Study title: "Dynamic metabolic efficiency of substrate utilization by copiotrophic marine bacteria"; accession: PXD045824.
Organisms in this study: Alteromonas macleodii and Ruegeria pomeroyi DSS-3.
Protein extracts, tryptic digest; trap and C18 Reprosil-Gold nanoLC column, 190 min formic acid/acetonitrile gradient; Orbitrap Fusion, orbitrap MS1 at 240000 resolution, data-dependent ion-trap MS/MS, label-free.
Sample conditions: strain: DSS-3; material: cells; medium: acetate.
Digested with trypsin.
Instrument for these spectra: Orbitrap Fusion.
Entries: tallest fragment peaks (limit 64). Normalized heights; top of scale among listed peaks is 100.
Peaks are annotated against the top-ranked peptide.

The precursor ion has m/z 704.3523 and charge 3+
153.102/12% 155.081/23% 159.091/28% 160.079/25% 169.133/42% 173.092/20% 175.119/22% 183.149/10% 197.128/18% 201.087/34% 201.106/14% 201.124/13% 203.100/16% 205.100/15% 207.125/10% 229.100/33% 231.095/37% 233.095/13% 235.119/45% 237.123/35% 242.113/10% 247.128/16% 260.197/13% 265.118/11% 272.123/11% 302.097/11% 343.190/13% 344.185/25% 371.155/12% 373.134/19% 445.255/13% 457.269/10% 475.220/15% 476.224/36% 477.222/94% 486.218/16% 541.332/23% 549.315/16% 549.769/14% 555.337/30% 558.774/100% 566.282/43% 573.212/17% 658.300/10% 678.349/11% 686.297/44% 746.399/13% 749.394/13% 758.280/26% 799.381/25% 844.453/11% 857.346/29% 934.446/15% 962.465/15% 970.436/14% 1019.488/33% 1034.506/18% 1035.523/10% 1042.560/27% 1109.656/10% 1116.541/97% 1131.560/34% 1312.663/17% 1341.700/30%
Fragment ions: y2 260.197, y6 746.399, y8 962.465, y9 1019.488, y10 1116.541, y10 2+ 558.774, y12 1312.663, b2 201.087, b3 272.123, b6 573.212, b7 686.297, b8 799.381, y10-H2O 2+ 549.769, b12-H2O 1131.560, a2 173.092, a7 658.300, int. PGS 242.113, int. GED 302.097, int. PGSE 371.155, int. AGED 373.134
Candidate: AEAGEDIIPVPGSEEEEVIK, probability 99%
Theoretical neutral mass: 2110.0318 Da
Intensity explained: 36%
Backbone bonds with an ion: 10 of 19
From protein: Adenosylhomocysteinase (ahcY, Q5LLR0)
Residues: 142-161
Organism: Ruegeria pomeroyi
Precursor neutral mass: 2110.035 Da
Order taken from the database: A1-E2, G4-D6, P9-V10, S13-E14, E15-V18, I19-K20